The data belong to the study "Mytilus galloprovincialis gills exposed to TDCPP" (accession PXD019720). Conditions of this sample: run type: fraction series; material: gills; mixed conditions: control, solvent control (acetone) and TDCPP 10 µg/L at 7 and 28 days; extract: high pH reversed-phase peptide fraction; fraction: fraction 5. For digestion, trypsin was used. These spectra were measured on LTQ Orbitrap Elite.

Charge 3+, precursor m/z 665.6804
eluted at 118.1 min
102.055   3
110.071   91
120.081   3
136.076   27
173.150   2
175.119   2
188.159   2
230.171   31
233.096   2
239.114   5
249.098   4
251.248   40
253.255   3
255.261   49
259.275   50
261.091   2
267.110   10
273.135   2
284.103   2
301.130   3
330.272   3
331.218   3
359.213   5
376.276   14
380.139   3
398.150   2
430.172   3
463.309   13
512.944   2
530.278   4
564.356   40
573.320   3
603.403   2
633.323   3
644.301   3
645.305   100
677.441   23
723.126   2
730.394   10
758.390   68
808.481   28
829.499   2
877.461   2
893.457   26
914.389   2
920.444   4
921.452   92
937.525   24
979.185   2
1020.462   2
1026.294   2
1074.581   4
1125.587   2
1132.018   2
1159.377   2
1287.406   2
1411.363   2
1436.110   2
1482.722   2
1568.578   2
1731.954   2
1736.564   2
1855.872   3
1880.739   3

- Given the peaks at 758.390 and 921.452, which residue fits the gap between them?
  The gap is 163.062, which matches tyrosine (Y), residue mass 163.063.

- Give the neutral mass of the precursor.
  First m/z − 1.00728, then × 3: 1994.019 Da.

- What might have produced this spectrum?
  (tmt)-EGNDLYHEMITSK(tmt)
Confidence: very high, 99%

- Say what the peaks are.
  376.276 → y1
463.309 → y2
564.356 → y3
677.441 → y4
808.481 → y5
937.525 → y6
1074.581 → y7
359.213 → b1
530.278 → b3
645.305 → b4
758.390 → b5
921.452 → b6
331.218 → a1
730.394 → a5
893.457 → a6
233.096 → int(EM-CO)
239.114 → int(HE-CO)
249.098 → int(HE-H2O)
261.091 → int(EM)
267.110 → int(HE)
273.135 → int(YH-CO)
301.130 → int(YH)
380.139 → int(HEM-H2O)
398.150 → int(HEM)
430.172 → int(YHE)
102.055 → E immonium
110.071 → H immonium
136.076 → Y immonium
230.171 → tag ion